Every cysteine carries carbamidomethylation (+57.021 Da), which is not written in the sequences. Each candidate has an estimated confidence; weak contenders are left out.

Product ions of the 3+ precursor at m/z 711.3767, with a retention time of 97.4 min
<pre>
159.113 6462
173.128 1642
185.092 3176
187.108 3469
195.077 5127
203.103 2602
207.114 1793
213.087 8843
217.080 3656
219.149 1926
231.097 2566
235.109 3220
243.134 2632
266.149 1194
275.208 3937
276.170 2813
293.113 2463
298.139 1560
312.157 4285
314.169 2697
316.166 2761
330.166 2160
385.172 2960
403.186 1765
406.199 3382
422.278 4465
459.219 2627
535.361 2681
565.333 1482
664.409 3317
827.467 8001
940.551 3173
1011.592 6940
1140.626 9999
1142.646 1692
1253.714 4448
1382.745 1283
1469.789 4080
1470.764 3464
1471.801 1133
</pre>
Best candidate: ETVFSVSEIEALYELFKK
Confidence in the match: 0.99
Mods: none; Elemental formula: C100H154N20O31; Intensity explained: 80%; Source protein: Calcineurin B-like protein 3 (CBL3, Q8LEM7); Residues: 39-56; Organism: Arabidopsis thaliana; Measured neutral mass: 2131.108 Da; Residues the ladder does not order: E1-T2, F4-V6
Marked peaks: 275.21 y2, 422.28 y3, 535.36 y4, 664.41 y5, 827.47 y6, 940.55 y7, 1011.59 y8, 1140.63 y9, 1253.71 y10, 1382.75 y11, 1469.79 y12, 231.10 b2, 330.17 b3, 213.09 b2-H2O, 312.16 b3-H2O, 459.22 b4-H2O, 203.10 a2, 159.11 internal SV-CO, 187.11 internal SV, 207.11 internal FS-CO, 217.08 internal SE, 235.11 internal FS, 243.13 internal EI, 276.17 internal FK, 293.11 internal YE, 314.17 internal IEA, 403.19 internal SVSE, 406.20 internal LYE

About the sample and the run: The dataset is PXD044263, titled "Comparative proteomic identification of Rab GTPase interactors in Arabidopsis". Material from Arabidopsis thaliana was analysed. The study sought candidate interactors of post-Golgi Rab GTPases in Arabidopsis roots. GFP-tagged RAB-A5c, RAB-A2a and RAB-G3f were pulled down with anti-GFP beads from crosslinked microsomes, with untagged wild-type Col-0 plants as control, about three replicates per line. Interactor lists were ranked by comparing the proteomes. Experimental condition: strain: Col-0; material: roots; treatment: naphthyl acetic acid; dose: 5 µM; time: 3 days after treatment (17 days growth); medium: 0.3x Murashige and Skoog, 1% sucrose, liquid; extract: anti-GFP co-immunoprecipitation of crosslinked microsomes. Digestion of the proteins employed trypsin. The mass spectrometer used for acquisition was Q Exactive.